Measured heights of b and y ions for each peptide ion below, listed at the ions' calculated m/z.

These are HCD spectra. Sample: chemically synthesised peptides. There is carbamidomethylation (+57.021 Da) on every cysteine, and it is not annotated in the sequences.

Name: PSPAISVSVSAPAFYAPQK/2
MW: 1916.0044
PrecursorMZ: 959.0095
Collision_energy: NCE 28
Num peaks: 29
147.113 31 y1
185.092 147 b2
275.171 30 y2
282.145 25 b3
353.182 857 b4
372.224 999 y3
443.261 396 y4
466.266 696 b5
553.298 291 b6
606.325 210 y5
652.366 208 b7
739.398 140 b8
753.393 84 y6
824.430 36 y7
838.467 91 b9
866.967 337 y17(2+)
910.483 30 y18(2+)
921.483 775 y8
925.499 66 b10
992.520 349 y9
996.536 91 b11
1079.552 831 y10
1178.620 247 y11
1265.652 792 y12
1311.694 24 b14
1364.721 182 y13
1451.753 475 y14
1545.795 28 b16
1564.837 60 y15

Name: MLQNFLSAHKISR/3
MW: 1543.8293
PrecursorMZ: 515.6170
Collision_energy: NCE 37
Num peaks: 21
175.119 248 y1
245.132 166 b2
252.169 12 y4(2+)
262.151 205 y2
320.698 276 y5(2+)
356.217 62 y6(2+)
375.235 326 y3
399.733 358 y7(2+)
456.275 264 y8(2+)
503.330 448 y4
529.809 217 y9(2+)
586.830 194 y10(2+)
640.389 422 y5
642.350 538 b11(2+)
650.860 65 y11(2+)
707.402 33 y12(2+)
711.426 359 y6
798.458 999 y7
911.542 464 y8
1058.611 187 y9
1172.653 107 y10

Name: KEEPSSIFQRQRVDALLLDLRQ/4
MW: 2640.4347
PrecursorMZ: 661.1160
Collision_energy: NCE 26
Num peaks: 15
147.076 222 y1
258.145 38 b2
387.187 102 b3
416.262 730 y3
531.289 38 y4
567.629 314 b14(3+)
591.308 34 b15(3+)
644.373 42 y5
666.697 54 b17(3+)
720.420 30 y12(2+)
742.734 869 b19(3+)
752.425 576 y19(3+)
795.440 551 y20(3+)
838.454 999 y21(3+)
941.578 100 y8

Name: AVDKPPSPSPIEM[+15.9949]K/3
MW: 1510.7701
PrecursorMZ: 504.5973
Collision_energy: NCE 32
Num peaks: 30
147.113 35 y1
171.113 286 b2
256.147 8 b5(2+)
286.140 36 b3
294.148 148 y2
304.674 44 b6(2+)
317.167 258 y5(2+)
348.190 15 b7(2+)
360.683 8 y6(2+)
396.716 15 b8(2+)
409.210 137 y7(2+)
414.235 39 b4
423.191 73 y3
452.726 12 y8(2+)
501.252 53 y9(2+)
511.287 68 b5
536.275 67 y4
549.779 999 y10(2+)
608.340 6 b6
613.826 65 y11(2+)
633.328 523 y5
671.340 154 y12(2+)
695.372 167 b7
720.360 101 y6
720.874 26 y13(2+)
817.412 140 y7
879.457 26 b9
904.444 33 y8
1001.497 105 y9
1098.550 108 y10

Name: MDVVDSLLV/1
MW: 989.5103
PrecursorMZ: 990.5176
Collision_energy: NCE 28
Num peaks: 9
231.170 103 y2
247.075 303 b2
344.254 19 y3
346.143 999 b3
445.212 308 b4
560.238 326 b5
647.271 477 b6
760.355 559 b7
873.439 303 b8

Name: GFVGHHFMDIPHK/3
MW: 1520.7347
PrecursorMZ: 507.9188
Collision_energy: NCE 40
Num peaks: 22
147.113 223 y1
205.097 441 b2
284.172 447 y2
318.156 9 b6(2+)
381.224 999 y3
391.690 14 b7(2+)
457.211 15 b8(2+)
494.309 164 y4
498.246 44 b5
512.755 128 y8(2+)
514.724 57 b9(2+)
581.285 32 y9(2+)
609.336 60 y5
609.795 48 y10(2+)
635.305 54 b6
659.330 46 y11(2+)
740.376 89 y6
782.373 34 b7
887.444 119 y7
1024.503 81 y8
1028.441 33 b9
1141.525 9 b10

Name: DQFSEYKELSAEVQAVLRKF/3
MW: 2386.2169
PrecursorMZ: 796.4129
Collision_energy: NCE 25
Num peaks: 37
166.086 224 y1
244.093 999 b2
294.181 168 y2
367.240 82 y6(2+)
391.161 233 b3
431.269 182 y7(2+)
450.282 180 y3
478.193 82 b4
480.803 282 y8(2+)
545.324 106 y9(2+)
563.366 269 y4
580.843 54 y10(2+)
607.236 75 b5
614.280 59 b10(2+)
649.799 98 b11(2+)
662.435 325 y5
680.901 63 y12(2+)
714.320 387 b12(2+)
733.472 599 y6
745.422 81 y13(2+)
763.854 235 b13(2+)
770.299 61 b6
809.470 200 y14(2+)
827.883 114 b14(2+)
861.531 647 y7
863.402 235 b15(2+)
891.001 347 y15(2+)
912.936 54 b16(2+)
955.523 202 y16(2+)
960.599 140 y8
999.039 568 y17(2+)
1027.437 77 b8
1047.529 202 b18(2+)
1072.573 632 y18(2+)
1089.641 45 y9
1111.576 72 b19(2+)
1140.521 66 b9

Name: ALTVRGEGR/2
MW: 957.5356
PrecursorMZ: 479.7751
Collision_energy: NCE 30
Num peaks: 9
175.119 284 y1
185.128 294 b2
232.140 999 y2
286.176 146 b3
387.714 120 y7(2+)
418.204 279 y4
541.346 60 b5
727.410 868 b7
784.431 75 b8

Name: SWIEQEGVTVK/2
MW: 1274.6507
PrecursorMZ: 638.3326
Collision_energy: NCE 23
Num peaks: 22
147.113 68 y1
246.181 37 y2
274.119 999 b2
347.229 160 y3
380.714 6 y7(2+)
387.203 219 b3
445.235 7 y8(2+)
446.297 29 y4
501.777 152 y9(2+)
503.319 117 y5
516.245 87 b4
594.817 54 y10(2+)
632.361 140 y6
644.304 32 b5
760.420 239 y7
773.346 38 b6
830.368 15 b7
889.463 682 y8
929.436 56 b8
1002.547 873 y9
1030.484 18 b9
1129.552 12 b10

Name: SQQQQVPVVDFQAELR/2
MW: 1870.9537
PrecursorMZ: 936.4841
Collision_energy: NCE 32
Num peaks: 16
175.119 62 y1
216.098 91 b2
288.203 69 y2
344.156 60 b3
472.215 60 b4
488.283 31 y4
600.274 67 b5
699.342 50 b6
763.410 132 y6
878.437 71 y7
977.505 67 y8
1076.573 20 y9
1173.626 999 y10
1272.695 159 y11
1400.753 65 y12
1528.812 33 y13

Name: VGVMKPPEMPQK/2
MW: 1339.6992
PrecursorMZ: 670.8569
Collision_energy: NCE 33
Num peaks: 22
147.113 74 y1
157.097 47 b2
256.166 373 b3
275.171 23 y2
355.207 15 b7(2+)
365.184 13 y6(2+)
372.224 197 y3
387.206 75 b4
413.710 83 y7(2+)
477.758 28 y8(2+)
503.265 143 y4
515.301 21 b5
592.812 13 y10(2+)
612.354 20 b6
621.323 59 y11(2+)
729.360 77 y6
826.413 999 y7
838.449 40 b8
954.508 118 y8
969.490 101 b9
1085.548 73 y9
1194.601 19 b11

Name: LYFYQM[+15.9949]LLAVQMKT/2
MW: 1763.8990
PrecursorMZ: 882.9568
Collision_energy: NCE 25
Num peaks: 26
248.160 438 y2
277.155 756 b2
379.201 417 y3
424.223 501 b3
507.260 999 y4
587.286 74 b4
589.817 128 y10(2+)
606.328 478 y5
671.349 144 y11(2+)
677.365 725 y6
715.345 123 b5
744.883 487 y12(2+)
790.449 373 y7
826.415 98 y13(2+)
862.380 121 b6
903.533 307 y8
975.464 284 b7
1050.569 412 y9
1088.548 268 b8
1159.586 297 b9
1178.627 437 y10
1258.654 267 b10
1341.691 387 y11
1386.713 56 b11
1488.759 272 y12
1517.753 52 b12